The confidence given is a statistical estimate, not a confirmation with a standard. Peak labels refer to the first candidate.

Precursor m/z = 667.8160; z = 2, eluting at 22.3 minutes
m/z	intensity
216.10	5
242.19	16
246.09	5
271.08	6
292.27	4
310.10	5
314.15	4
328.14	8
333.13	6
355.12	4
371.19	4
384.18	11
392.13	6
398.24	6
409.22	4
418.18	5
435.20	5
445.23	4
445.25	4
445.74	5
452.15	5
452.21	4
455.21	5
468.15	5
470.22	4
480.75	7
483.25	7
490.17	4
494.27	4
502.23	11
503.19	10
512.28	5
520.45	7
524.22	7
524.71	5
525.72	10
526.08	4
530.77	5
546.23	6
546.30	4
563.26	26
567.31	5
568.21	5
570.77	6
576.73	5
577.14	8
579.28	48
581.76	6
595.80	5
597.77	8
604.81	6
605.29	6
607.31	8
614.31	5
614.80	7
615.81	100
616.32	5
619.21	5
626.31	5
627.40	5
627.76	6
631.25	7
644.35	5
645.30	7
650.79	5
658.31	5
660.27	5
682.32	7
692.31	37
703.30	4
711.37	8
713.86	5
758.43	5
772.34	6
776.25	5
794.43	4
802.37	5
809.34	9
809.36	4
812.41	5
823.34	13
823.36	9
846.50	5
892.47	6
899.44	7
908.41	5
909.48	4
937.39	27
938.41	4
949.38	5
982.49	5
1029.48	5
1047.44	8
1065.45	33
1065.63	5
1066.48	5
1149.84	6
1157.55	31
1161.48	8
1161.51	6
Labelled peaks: 435.20 [y3 +C(cam)QK], 563.26 [y4 +Q], 692.31 [y5 +E], 823.34 [y6 +M], 937.39 [y7 +N], 1065.45 [y8 +Q], 398.24 [b3 +(cam)-VLQ], 512.28 [b4 +N], 418.18 [y3-NH3], 546.23 [y4-NH3], 1047.44 [y8-H2O], 524.22 [y8-H2O^2], 524.71 [y8-NH3^2], 1161.51 [y9-NH3], 494.27 [b4-H2O], 242.19 [a2], 503.19 [internal QNME]
First choice: (cam)-VLQNMEQC(cam)QK [75%]
Observed mass: 1333.617 Da

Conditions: The material is from Homo sapiens. Experimental condition: strain: FreeStyle 293-F; material: cells; treatment: vehicle (DMSO); time: 10 min. Digestion enzyme: trypsin.